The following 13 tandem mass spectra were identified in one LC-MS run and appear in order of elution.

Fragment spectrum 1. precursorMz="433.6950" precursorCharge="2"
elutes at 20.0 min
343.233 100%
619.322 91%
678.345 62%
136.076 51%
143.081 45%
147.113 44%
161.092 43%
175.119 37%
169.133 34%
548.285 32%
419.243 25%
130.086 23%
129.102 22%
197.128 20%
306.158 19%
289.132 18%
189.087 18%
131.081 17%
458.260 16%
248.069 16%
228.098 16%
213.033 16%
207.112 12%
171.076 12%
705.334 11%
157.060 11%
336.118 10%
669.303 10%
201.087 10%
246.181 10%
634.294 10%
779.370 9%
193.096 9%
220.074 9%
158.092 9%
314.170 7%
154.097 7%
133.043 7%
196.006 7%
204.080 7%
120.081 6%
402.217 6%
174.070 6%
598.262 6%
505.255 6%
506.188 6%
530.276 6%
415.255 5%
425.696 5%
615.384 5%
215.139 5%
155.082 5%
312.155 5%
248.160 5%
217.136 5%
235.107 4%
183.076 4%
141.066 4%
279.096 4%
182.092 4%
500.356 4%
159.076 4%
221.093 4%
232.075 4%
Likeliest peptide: SC(cam)AEIMR [99%]
Backbone bonds with an ion: 5 of 6 | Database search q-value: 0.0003 | Measured neutral mass: 865.375 Da
Peak annotations: 133.043 -> imm C(cam); 158.092 -> y1-NH3+; 175.119 -> y1+; 220.074 -> a2+; 248.069 -> b2+; 289.132 -> y2-NH3+; 306.158 -> y2+; 314.170 -> internal-AEI; 402.217 -> y3-NH3+; 419.243 -> y3+; 530.276 -> y4-H2O+; 548.285 -> y4+; 619.322 -> y5+

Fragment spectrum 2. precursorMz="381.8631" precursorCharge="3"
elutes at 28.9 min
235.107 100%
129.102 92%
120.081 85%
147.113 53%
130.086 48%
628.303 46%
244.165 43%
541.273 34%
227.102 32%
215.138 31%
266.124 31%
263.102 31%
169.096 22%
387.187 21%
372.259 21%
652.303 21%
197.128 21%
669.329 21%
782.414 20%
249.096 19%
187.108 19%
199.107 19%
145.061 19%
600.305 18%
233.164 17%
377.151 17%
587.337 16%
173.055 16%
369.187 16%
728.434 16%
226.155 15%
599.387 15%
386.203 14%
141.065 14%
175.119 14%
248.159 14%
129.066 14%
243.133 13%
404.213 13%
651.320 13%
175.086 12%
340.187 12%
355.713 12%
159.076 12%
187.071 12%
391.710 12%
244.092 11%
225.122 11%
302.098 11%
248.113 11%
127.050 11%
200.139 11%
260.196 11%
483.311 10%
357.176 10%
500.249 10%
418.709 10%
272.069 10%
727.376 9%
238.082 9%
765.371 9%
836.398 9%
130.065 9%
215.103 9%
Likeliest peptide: VDFLQHQEK [99%]
Backbone bonds with an ion: 6 of 8 | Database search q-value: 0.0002 | Measured neutral mass: 1142.567 Da
Peak annotations: 120.081 -> imm F; 129.102 -> y1-H2O+; 130.086 -> y1-NH3+; 147.113 -> y1+; 187.108 -> a2+; 215.103 -> b2+; 386.203 -> y3-H2O+; 387.187 -> y3-NH3+; 391.710 -> y6++; 404.213 -> y3+; 541.273 -> y4+; 651.320 -> y5-H2O+; 652.303 -> y5-NH3+; 669.329 -> y5+; 782.414 -> y6+

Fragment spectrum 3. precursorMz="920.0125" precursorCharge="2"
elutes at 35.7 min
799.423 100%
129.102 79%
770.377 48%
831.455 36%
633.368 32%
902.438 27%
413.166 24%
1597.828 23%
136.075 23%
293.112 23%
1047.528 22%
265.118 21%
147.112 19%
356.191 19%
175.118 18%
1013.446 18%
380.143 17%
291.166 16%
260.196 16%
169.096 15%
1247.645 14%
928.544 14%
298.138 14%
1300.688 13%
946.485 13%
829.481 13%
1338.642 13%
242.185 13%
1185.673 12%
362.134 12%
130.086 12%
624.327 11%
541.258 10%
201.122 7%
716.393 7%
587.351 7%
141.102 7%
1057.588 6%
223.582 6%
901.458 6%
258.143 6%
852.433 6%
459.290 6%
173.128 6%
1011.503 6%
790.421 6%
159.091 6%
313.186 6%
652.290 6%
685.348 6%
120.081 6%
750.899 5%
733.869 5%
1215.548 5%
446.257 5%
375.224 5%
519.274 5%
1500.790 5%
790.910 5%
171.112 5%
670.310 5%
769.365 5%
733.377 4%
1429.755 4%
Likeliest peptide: LKPAEDKEVLEQAQIK [99%]
Backbone bonds with an ion: 12 of 15 | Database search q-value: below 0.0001 | Measured neutral mass: 1838.010 Da
Peak annotations: 129.102 -> y1-H2O+; 130.086 -> y1-NH3+; 147.112 -> y1+; 242.185 -> b2+; 260.196 -> y2+; 298.138 -> internal-PAE; 313.186 -> internal-AQI; 413.166 -> internal-PAED; 459.290 -> y4+; 541.258 -> internal-PAEDK; 587.351 -> y5+; 716.393 -> y6+; 750.899 -> y13++; 790.421 -> b14++; 790.910 -> y14-NH3++; 799.423 -> y14++; 829.481 -> y7+; 928.544 -> y8+; 1057.588 -> y9+; 1185.673 -> y10+; 1429.755 -> y12+; 1500.790 -> y13+; 1597.828 -> y14+

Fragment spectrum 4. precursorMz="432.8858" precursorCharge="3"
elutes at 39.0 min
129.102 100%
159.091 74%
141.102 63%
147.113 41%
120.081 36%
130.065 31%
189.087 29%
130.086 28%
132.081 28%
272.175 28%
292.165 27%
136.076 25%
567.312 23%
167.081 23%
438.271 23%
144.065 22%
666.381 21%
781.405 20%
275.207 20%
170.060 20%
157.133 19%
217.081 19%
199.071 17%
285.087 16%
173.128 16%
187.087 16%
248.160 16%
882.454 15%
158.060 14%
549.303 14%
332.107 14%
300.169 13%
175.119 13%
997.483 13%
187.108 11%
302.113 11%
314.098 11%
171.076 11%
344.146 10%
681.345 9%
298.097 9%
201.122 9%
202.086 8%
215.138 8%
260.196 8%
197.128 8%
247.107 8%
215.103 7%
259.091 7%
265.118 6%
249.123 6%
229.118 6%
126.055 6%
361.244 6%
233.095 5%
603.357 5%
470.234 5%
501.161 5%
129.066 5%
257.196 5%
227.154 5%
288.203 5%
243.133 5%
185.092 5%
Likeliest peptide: LWDTDVEYKK [99%]
Backbone bonds with an ion: 8 of 9 | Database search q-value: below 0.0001 | Measured neutral mass: 1295.636 Da
Peak annotations: 129.102 -> y1-H2O+; 130.086 -> y1-NH3+; 136.076 -> imm Y; 147.113 -> y1+; 159.091 -> imm W; 257.196 -> y2-H2O+; 272.175 -> a2+; 275.207 -> y2+; 300.169 -> b2+; 314.098 -> internal-DTD-H2O; 332.107 -> internal-DTD; 344.146 -> internal-DVE; 438.271 -> y3+; 549.303 -> y4-H2O+; 567.312 -> y4+; 666.381 -> y5+; 781.405 -> y6+; 882.454 -> y7+; 997.483 -> y8+

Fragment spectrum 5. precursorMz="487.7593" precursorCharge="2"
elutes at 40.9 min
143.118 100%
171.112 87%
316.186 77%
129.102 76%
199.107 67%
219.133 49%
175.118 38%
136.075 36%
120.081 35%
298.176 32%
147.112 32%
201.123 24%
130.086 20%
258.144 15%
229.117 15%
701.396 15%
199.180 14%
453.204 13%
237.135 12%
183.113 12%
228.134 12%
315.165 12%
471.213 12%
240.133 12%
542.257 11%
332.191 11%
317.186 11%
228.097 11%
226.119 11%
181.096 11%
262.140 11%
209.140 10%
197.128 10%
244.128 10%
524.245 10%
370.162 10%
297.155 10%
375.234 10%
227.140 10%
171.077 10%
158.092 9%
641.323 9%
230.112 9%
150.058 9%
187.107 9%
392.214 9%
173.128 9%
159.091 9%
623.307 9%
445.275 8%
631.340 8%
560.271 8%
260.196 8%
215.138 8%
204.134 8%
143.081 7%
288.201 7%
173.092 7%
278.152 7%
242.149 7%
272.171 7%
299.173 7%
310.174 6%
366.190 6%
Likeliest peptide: AVGSTSGVPTV [99%]
Backbone bonds with an ion: 6 of 10 | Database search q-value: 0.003 | Measured neutral mass: 973.504 Da
Peak annotations: 143.118 -> a2+; 171.112 -> b2+; 201.123 -> y2-H2O+; 219.133 -> y2+; 226.119 -> internal-VGS-H2O; 228.134 -> b3+; 244.128 -> internal-VGS; 297.155 -> b4-H2O+; 298.176 -> y3-H2O+; 315.165 -> b4+; 316.186 -> y3+; 542.257 -> b7-H2O+; 560.271 -> b7+; 641.323 -> b8-H2O+

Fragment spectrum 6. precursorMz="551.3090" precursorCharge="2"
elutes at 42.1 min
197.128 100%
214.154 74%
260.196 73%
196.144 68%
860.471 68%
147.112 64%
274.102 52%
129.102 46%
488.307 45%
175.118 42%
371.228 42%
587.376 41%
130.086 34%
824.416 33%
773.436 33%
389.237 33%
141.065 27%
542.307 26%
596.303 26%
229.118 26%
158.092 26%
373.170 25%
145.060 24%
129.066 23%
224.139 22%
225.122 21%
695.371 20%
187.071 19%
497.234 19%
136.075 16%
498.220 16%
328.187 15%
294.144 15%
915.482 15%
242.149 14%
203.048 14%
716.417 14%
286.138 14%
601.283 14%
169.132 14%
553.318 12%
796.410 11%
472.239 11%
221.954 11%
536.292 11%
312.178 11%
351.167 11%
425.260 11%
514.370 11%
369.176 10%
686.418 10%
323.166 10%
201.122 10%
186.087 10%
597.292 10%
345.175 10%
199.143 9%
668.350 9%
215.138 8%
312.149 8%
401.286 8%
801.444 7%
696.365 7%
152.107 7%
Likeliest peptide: QLSGEVVELK [99%]
Backbone bonds with an ion: 8 of 9 | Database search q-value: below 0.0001 | Measured neutral mass: 1100.603 Da
Peak annotations: 129.102 -> y1-H2O+; 130.086 -> y1-NH3+; 145.060 -> internal-SG; 147.112 -> y1+; 187.071 -> internal-GE; 199.143 -> internal-VV; 201.122 -> internal-LS; 214.154 -> a2+; 224.139 -> b2-H2O+; 225.122 -> b2-NH3+; 229.118 -> internal-EV; 242.149 -> b2+; 260.196 -> y2+; 274.102 -> internal-SGE; 286.138 -> internal-GEV; 328.187 -> internal-EVV; 369.176 -> b4-NH3+; 371.228 -> y3-H2O+; 373.170 -> internal-SGEV; 389.237 -> y3+; 488.307 -> y4+; 497.234 -> b5-H2O+; 498.220 -> b5-NH3+; 542.307 -> p-H2O++; 587.376 -> y5+; 596.303 -> b6-H2O+; 597.292 -> b6-NH3+; 695.371 -> b7-H2O+; 716.417 -> y6+; 773.436 -> y7+; 824.416 -> b8-H2O+; 860.471 -> y8+

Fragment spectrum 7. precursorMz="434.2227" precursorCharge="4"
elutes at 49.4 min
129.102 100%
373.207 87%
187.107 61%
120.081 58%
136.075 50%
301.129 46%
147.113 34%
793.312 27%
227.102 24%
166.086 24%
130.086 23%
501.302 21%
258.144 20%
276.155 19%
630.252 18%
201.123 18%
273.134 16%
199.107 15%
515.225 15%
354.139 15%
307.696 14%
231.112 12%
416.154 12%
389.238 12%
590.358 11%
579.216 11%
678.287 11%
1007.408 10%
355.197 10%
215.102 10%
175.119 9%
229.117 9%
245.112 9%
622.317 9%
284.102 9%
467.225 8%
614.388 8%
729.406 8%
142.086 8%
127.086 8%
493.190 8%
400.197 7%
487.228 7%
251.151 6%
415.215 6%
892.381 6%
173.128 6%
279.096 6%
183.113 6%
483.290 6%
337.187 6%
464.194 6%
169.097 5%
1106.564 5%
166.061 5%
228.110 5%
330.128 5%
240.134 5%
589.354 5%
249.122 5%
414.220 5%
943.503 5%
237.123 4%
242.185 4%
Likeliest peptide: IDVYHYDVDIKPEK [99%]
Backbone bonds with an ion: 10 of 13 | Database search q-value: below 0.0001 | Measured neutral mass: 1732.862 Da
Peak annotations: 129.102 -> y1-H2O+; 130.086 -> y1-NH3+; 136.075 -> imm Y; 147.113 -> y1+; 187.107 -> y3++; 199.107 -> internal-PE-CO; 201.123 -> a2+; 215.102 -> internal-DV; 227.102 -> internal-PE; 229.117 -> b2+; 242.185 -> internal-IK; 251.151 -> y4++; 258.144 -> y2-H2O+; 273.134 -> internal-YH-CO; 276.155 -> y2+; 279.096 -> internal-YD; 301.129 -> internal-YH; 307.696 -> y5++; 330.128 -> internal-DVD; 355.197 -> y3-H2O+; 373.207 -> y3+; 400.197 -> internal-VYH; 415.215 -> y10+++; 416.154 -> internal-HYD; 464.194 -> internal-YHY; 483.290 -> y4-H2O+; 493.190 -> internal-YDVD; 501.302 -> y4+; 515.225 -> internal-DVYH; 579.216 -> internal-YHYD; 614.388 -> y5+; 622.317 -> y10++; 729.406 -> y6+; 943.503 -> y8+; 1106.564 -> y9+

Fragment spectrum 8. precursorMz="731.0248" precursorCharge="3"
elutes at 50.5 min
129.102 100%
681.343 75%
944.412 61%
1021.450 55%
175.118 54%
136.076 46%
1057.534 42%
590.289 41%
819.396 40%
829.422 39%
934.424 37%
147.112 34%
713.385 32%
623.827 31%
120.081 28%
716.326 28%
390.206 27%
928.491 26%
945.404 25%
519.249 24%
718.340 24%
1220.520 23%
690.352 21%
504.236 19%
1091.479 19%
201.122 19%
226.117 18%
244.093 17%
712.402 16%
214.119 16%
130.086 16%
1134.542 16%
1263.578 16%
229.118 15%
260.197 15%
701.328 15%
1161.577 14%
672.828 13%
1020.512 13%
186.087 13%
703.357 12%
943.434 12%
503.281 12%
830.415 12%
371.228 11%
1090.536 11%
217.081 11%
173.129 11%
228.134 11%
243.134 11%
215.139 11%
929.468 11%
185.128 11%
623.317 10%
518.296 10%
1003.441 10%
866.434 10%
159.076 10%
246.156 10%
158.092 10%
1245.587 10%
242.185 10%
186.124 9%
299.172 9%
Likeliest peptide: KPGSVC(cam)SLVELSDTQAESQR [99%]
Backbone bonds with an ion: 12 of 19 | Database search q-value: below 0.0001 | Measured neutral mass: 2190.053 Da
Peak annotations: 158.092 -> y1-NH3+; 175.118 -> y1+; 390.206 -> y3+; 519.249 -> y4+; 590.289 -> y5+; 672.828 -> y12-H2O++; 701.328 -> y6-NH3+; 716.326 -> b7+; 718.340 -> y6+; 819.396 -> y7+; 829.422 -> b8+; 928.491 -> b9+; 934.424 -> y8+; 1003.441 -> y9-H2O+; 1021.450 -> y9+; 1057.534 -> b10+; 1134.542 -> y10+; 1245.587 -> y11-H2O+; 1263.578 -> y11+

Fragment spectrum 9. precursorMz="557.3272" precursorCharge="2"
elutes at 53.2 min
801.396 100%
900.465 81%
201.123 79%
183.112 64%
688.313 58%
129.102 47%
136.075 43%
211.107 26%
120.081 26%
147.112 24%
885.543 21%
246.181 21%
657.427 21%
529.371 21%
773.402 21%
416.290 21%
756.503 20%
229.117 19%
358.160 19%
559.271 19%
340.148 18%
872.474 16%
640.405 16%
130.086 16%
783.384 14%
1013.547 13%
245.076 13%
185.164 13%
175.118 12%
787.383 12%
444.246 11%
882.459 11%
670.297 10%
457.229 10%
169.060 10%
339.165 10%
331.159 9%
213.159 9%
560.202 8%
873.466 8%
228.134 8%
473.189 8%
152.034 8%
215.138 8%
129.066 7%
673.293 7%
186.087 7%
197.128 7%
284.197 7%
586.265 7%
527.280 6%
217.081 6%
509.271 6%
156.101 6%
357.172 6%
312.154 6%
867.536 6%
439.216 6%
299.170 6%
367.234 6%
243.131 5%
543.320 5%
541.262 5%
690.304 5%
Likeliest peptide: EVEVQLGIVK [99%]
Backbone bonds with an ion: 7 of 9 | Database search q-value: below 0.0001 | Measured neutral mass: 1112.640 Da
Peak annotations: 129.102 -> y1-H2O+; 130.086 -> y1-NH3+; 147.112 -> y1+; 201.123 -> a2+; 211.107 -> b2-H2O+; 229.117 -> b2+; 246.181 -> y2+; 284.197 -> internal-LGI; 299.170 -> internal-QLG; 340.148 -> b3-H2O+; 358.160 -> b3+; 416.290 -> y4+; 439.216 -> b4-H2O+; 457.229 -> b4+; 529.371 -> y5+; 640.405 -> y6-NH3+; 657.427 -> y6+; 756.503 -> y7+; 867.536 -> y8-H2O+; 885.543 -> y8+

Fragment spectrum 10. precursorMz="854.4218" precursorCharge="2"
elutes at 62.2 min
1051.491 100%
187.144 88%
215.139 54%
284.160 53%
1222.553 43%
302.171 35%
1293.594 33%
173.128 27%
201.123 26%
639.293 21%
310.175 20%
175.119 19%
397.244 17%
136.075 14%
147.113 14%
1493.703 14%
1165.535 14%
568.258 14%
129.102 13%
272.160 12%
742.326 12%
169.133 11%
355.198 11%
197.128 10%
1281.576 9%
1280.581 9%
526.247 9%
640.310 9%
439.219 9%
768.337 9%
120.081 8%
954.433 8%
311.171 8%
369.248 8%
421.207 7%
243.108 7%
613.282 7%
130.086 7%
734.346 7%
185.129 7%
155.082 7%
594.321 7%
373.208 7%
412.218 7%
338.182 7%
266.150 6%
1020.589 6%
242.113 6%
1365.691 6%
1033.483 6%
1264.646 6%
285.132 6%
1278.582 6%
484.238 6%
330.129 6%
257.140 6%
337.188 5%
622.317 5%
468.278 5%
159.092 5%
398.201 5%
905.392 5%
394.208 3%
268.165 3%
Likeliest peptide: TLSLAGNPVSEAEEYK [99%]
Backbone bonds with an ion: 13 of 15 | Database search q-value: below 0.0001 | Measured neutral mass: 1706.829 Da
Peak annotations: 129.102 -> y1-H2O+; 130.086 -> y1-NH3+; 136.075 -> imm Y; 147.113 -> y1+; 173.128 -> internal-LS-CO; 185.129 -> internal-LA; 187.144 -> a2+; 197.128 -> b2-H2O+; 201.123 -> internal-LS; 215.139 -> b2+; 243.108 -> internal-AGN; 272.160 -> internal-SLA; 284.160 -> b3-H2O+; 302.171 -> b3+; 310.175 -> y2+; 311.171 -> internal-NPV; 330.129 -> internal-EAE; 397.244 -> b4-H2O+; 398.201 -> internal-NPVS; 421.207 -> y3-H2O+; 439.219 -> y3+; 468.278 -> b5-H2O+; 484.238 -> internal-PVSEA; 526.247 -> y9++; 568.258 -> y4+; 613.282 -> internal-PVSEAE; 639.293 -> y5+; 768.337 -> y6+; 954.433 -> y8+; 1033.483 -> y9-H2O+; 1051.491 -> y9+; 1165.535 -> y10+; 1222.553 -> y11+; 1293.594 -> y12+; 1493.703 -> y14+

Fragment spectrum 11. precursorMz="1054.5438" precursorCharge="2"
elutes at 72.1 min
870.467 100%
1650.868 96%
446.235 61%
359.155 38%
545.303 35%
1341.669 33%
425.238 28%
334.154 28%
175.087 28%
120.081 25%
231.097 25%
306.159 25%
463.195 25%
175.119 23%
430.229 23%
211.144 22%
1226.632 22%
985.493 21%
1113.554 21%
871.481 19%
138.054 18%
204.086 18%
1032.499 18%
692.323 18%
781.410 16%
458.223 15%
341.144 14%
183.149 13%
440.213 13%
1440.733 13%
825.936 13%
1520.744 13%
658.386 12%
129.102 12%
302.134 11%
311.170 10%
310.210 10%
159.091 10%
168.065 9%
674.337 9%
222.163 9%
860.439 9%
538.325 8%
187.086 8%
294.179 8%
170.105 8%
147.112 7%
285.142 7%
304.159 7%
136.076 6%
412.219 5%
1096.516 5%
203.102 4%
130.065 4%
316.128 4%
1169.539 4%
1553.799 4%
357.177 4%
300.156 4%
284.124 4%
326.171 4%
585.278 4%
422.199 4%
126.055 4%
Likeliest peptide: TEAGVPLVDIQDPVEVPSSR [99%]
Backbone bonds with an ion: 14 of 19 | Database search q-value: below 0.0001 | Measured neutral mass: 2107.073 Da
Peak annotations: 175.119 -> y1+; 183.149 -> internal-PL-CO; 203.102 -> a2+; 211.144 -> internal-PL; 231.097 -> b2+; 284.124 -> b3-H2O+; 302.134 -> b3+; 310.210 -> internal-VPL; 326.171 -> internal-PVE; 341.144 -> b4-H2O+; 357.177 -> internal-DIQ; 359.155 -> b4+; 425.238 -> internal-PLVD; 430.229 -> a5+; 440.213 -> b5-H2O+; 446.235 -> y4+; 458.223 -> b5+; 538.325 -> internal-PLVDI; 545.303 -> y5+; 825.936 -> y15++; 870.467 -> y8+; 985.493 -> y9+; 1096.516 -> y10-NH3+; 1113.554 -> y10+; 1226.632 -> y11+; 1341.669 -> y12+; 1440.733 -> y13+; 1553.799 -> y14+; 1650.868 -> y15+

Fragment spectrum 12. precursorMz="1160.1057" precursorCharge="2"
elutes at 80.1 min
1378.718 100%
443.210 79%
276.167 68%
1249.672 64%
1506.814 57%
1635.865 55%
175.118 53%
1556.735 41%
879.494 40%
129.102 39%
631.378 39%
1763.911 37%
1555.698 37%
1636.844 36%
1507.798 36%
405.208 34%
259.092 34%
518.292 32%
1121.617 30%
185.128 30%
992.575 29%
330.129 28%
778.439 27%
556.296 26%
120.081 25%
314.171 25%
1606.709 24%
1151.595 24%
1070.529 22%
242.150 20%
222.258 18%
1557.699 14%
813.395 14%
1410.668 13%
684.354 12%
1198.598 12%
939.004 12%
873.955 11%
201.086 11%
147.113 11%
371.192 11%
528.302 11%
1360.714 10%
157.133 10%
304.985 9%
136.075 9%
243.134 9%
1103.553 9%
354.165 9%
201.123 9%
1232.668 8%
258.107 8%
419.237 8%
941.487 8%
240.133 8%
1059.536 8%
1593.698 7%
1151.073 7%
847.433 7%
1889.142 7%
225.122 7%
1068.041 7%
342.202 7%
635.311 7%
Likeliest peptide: LAEELQEKEQELTFLLETR [99%]
Backbone bonds with an ion: 18 of 18 | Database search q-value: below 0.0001 | Measured neutral mass: 2318.197 Da
Peak annotations: 120.081 -> imm F; 157.133 -> a2+; 175.118 -> y1+; 185.128 -> b2+; 201.086 -> internal-AE; 225.122 -> internal-EL-H2O; 242.150 -> internal-LQ; 243.134 -> internal-EL; 258.107 -> internal-QE; 259.092 -> internal-EE; 276.167 -> y2+; 314.171 -> b3+; 330.129 -> internal-AEE; 371.192 -> internal-ELQ; 405.208 -> y3+; 443.210 -> b4+; 518.292 -> y4+; 528.302 -> a5+; 556.296 -> b5+; 631.378 -> y5+; 684.354 -> b6+; 778.439 -> y6+; 813.395 -> b7+; 873.955 -> y14-NH3++; 879.494 -> y7+; 939.004 -> y15++; 941.487 -> b8+; 992.575 -> y8+; 1059.536 -> y17-NH3++; 1068.041 -> y17++; 1070.529 -> b9+; 1103.553 -> y18++; 1121.617 -> y9+; 1151.595 -> p-NH3++; 1198.598 -> b10+; 1232.668 -> y10-NH3+; 1249.672 -> y10+; 1360.714 -> y11-H2O+; 1378.718 -> y11+; 1506.814 -> y12+; 1635.865 -> y13+; 1763.911 -> y14+

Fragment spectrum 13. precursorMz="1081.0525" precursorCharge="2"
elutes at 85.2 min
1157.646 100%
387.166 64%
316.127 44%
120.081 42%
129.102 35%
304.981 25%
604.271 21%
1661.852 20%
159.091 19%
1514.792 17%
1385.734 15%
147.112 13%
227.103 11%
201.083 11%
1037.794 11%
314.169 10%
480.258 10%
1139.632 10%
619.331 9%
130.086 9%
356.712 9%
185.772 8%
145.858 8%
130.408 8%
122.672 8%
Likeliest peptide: WEALFEEVPELLTEAEKK [90%]
Backbone bonds with an ion: 7 of 17 | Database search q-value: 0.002 | Measured neutral mass: 2160.090 Da
Peak annotations: 120.081 -> imm F; 129.102 -> y1-H2O+; 130.086 -> y1-NH3+; 147.112 -> y1+; 159.091 -> imm W; 227.103 -> internal-PE; 314.169 -> internal-EAL; 316.127 -> b2+; 387.166 -> b3+; 1139.632 -> y10-H2O+; 1157.646 -> y10+; 1385.734 -> y12+; 1514.792 -> y13+; 1661.852 -> y14+

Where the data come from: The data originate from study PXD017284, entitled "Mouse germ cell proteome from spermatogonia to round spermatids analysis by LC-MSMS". The sample is from Mus musculus. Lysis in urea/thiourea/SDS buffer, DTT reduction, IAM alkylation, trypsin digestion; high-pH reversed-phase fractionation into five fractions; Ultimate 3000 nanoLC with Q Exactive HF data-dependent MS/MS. Proteolysis: trypsin. The mass spectrometer used was Q Exactive HF, with HCD as the fragmentation method.